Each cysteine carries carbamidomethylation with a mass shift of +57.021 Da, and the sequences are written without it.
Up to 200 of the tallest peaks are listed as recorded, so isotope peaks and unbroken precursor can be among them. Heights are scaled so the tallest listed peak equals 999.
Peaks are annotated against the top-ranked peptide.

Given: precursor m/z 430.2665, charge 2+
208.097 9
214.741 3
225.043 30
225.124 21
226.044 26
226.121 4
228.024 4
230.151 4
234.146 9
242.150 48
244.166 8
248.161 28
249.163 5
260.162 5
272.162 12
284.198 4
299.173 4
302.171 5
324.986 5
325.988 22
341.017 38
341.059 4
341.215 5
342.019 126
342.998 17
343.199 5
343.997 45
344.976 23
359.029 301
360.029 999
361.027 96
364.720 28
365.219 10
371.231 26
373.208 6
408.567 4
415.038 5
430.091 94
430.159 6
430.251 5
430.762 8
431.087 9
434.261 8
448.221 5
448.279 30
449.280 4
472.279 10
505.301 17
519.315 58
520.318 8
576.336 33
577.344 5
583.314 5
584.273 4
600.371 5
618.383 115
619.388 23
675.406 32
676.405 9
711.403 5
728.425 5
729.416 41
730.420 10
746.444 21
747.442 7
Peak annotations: 248.161 -> y2 +TK, 448.279 -> y3 +K(+72.02), 519.315 -> y4 +A, 260.162 -> y4 2+, 618.383 -> y5 +V, 746.444 -> y6 +Q, 242.150 -> b2 +IQ, 341.215 -> b3 +V, 230.151 -> y2-H2O, 600.371 -> y5-H2O, 728.425 -> y6-H2O, 729.416 -> y6-NH3, 364.720 -> y6-H2O 2+, 225.124 -> b2-NH3, 249.163 -> y2 13C, 365.219 -> y6-H2O 2+ 13C, 449.280 -> y3 13C, 520.318 -> y4 13C, 619.388 -> y5 13C, 730.420 -> y6-NH3 13C, 747.442 -> y6 13C
Peptide: IQVAK(+72.02)TK
Certainty: possible, 45%
Next best: LQVAK(+72.02)TK, possible, 45%

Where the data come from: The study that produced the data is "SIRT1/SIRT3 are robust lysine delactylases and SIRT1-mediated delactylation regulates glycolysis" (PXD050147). In terms of species, the sample is from Homo sapiens. Sample conditions: strain: HepG2; material: cells; health: hepatoblastoma; genotype: SIRT1 knockout; extract: lysine lactylation peptide enrichment (pan anti-Kla). Proteolysis: trypsin. Spectra from Q Exactive HF, fragmentation method HCD.